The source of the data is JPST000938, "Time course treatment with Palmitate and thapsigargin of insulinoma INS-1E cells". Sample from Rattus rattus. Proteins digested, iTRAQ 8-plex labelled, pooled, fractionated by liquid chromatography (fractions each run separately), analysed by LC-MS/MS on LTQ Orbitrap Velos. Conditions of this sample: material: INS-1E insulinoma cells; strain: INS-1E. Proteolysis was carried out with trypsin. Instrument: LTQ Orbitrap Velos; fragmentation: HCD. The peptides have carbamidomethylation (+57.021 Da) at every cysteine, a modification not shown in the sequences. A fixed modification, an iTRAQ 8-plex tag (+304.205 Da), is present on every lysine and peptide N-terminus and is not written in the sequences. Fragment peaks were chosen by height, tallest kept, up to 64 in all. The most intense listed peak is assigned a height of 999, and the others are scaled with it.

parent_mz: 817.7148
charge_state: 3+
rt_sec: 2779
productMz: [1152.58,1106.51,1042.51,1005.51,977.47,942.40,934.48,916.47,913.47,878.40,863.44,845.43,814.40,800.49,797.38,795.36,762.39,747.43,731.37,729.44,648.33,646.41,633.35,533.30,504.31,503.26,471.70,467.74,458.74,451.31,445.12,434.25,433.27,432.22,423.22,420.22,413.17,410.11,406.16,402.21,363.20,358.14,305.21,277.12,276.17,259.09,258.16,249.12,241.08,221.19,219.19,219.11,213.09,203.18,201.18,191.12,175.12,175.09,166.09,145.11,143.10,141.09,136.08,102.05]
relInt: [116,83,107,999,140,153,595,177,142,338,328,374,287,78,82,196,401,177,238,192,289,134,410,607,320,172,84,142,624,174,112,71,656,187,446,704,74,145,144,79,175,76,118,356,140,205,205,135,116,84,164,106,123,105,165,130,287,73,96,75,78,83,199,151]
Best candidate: QAEETAAFEEVM(ox)M(ox)DIGSTR
Assignment confidence: 99%
Elemental formula: C94[13C]7H163N26[15N]O39S2
Monoisotopic mass: 2450.1248 Da
Mass error: -0.9 ppm
Intensity explained: 68%
Protein match: CREB-regulated transcription coactivator 2 (Crtc2, Q3LRZ1)
Position in protein: 33-51
Observed mass: 2450.123 Da
Peak labels:
m/z 102.05: imm E
m/z 175.12: y1
m/z 191.12: int AF-CO
m/z 219.11: int AF
m/z 241.08: int EE-H2O
m/z 249.12: int FE-CO
m/z 258.16: y2-H2O
m/z 259.09: int EE
m/z 276.17: y2
m/z 277.12: int FE
m/z 305.21: whole tag
m/z 363.20: y3
m/z 402.21: y4-H2O
m/z 406.16: int FEE
m/z 410.11: int M(ox)M(ox)D
m/z 420.22: y4
m/z 433.27: b1
m/z 471.70: y8^2
m/z 504.31: b2
m/z 533.30: y5
m/z 633.35: b3
m/z 648.33: y6
m/z 731.37: y7-CH4SO
m/z 762.39: b4
m/z 795.36: y7
m/z 845.43: b5-H2O
m/z 863.44: b5
m/z 878.40: y8-CH4SO
m/z 916.47: b6-H2O
m/z 934.48: b6
m/z 942.40: y8
m/z 977.47: y9-CH4SO
m/z 1005.51: b7
m/z 1106.51: y10-CH4SO
m/z 1152.58: b8